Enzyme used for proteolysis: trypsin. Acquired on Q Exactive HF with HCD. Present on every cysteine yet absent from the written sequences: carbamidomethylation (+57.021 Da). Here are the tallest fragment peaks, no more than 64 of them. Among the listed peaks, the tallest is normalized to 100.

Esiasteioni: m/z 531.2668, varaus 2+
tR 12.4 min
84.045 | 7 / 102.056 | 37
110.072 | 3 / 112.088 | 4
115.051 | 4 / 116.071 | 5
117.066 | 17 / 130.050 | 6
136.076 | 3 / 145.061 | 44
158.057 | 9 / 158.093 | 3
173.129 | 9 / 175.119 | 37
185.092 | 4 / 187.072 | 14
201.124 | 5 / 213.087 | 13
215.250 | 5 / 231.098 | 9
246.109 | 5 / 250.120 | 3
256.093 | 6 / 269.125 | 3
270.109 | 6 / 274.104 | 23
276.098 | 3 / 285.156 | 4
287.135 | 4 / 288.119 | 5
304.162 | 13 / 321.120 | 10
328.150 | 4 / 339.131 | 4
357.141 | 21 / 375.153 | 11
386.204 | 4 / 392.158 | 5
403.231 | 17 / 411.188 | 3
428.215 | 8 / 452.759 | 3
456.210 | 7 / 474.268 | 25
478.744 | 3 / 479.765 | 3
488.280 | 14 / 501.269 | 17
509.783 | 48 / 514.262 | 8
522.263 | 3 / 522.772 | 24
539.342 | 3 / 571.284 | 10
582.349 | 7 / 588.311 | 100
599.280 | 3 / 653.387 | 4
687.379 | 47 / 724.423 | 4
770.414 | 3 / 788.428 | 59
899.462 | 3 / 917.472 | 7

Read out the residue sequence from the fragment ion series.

Neutral precursor mass: 1060.519 Da, from m/z 531.2668 at charge 2+.

The y-ion series, read from the C-terminus, with a start of 19.018 (water plus a proton):
y1 175.119: +156.101 = R
y2 304.162: +129.043 = E
y3 403.231: +99.069 = V
y4 474.268: +71.037 = A
y5 588.311: +114.043 = N
y6 687.379: +99.068 = V
y7 788.428: +101.049 = T
y8 917.472: +129.044 = E
Subtract the last y ion from the whole peptide (MH+): 144.05 = possibly G + S

The b series goes from the N-terminus, and its starting value is a proton (1.007):
b2 145.061: +144.054 = possibly G + S
b3 274.104: +129.043 = E
b4 375.153: +101.049 = T

So far the sequence reads {144.054}ETVNAVER, with masses in place of the unread parts.

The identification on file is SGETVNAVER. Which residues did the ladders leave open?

The gap of 144.054 is SG, calculated 144.053.
Calculated mass 1060.515 Da; observed 1060.519 Da.

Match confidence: very high
Peak annotations: 84.045 Imm-E-H2O; 102.056 Imm-E; 112.088 Imm-R-NH3; 117.066 a2; 145.061 b2; 158.093 y1-NH3; 173.129 int TV-CO; 175.119 y1; 187.072 int GE; 201.124 int TV; 213.087 int ET-H2O; 231.098 int ET; 246.109 a3; 256.093 b3-H2O; 270.109 int GET-H2O; 274.104 b3; 285.156 int VNA; 287.135 y2-NH3; 288.119 int GET; 304.162 y2; 357.141 b4-H2O; 375.153 b4; 386.204 y3-NH3; 403.231 y3; 456.210 b5-H2O; 474.268 y4; 478.744 y9-H2O^2; 522.263 precursor-H2O^2; 571.284 y5-NH3; 588.311 y5; 687.379 y6; 770.414 y7-H2O; 788.428 y7; 899.462 y8-H2O; 917.472 y8